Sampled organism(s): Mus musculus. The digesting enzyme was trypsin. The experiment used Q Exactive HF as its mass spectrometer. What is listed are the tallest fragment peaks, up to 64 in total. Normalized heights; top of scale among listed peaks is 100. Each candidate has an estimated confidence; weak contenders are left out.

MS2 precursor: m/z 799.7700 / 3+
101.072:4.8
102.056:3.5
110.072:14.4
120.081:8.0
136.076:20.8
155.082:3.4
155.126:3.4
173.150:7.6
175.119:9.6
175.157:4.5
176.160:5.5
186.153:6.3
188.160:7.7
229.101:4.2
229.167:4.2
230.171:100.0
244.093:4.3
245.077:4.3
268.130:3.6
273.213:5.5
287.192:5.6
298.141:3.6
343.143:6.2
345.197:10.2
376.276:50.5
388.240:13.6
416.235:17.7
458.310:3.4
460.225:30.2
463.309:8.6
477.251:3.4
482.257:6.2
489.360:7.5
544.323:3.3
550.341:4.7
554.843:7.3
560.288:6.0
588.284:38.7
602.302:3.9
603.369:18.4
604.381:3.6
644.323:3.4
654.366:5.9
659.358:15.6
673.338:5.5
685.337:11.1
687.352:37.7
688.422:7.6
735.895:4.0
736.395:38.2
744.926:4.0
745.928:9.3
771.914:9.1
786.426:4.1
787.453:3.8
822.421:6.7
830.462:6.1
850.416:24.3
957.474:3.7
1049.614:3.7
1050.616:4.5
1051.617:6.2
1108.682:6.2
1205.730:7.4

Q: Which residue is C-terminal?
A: That is lysine (K).

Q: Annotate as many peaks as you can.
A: 101.072 [immonium Q] | 136.076 [immonium Y] | 230.171 [tag ion] | 343.143 [PMN internal] | 345.197 [b1] | 376.276 [y1] | 460.225 [b2] | 554.843 [y5²⁺] | 560.288 [a3] | 588.284 [b3] | 603.369 [y6²⁺] | 654.366 [y3] | 659.358 [a4] | 687.352 [b4] | 822.421 [a5] | 830.462 [PPK[TMT6plex]YD internal] | 850.416 [b5] | 1108.682 [y5] | 1205.730 [y6]

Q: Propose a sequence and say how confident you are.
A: [TMT6plex]-DDQVYPMNPPK[TMT6plex]YDK[TMT6plex] (prob. 0.90)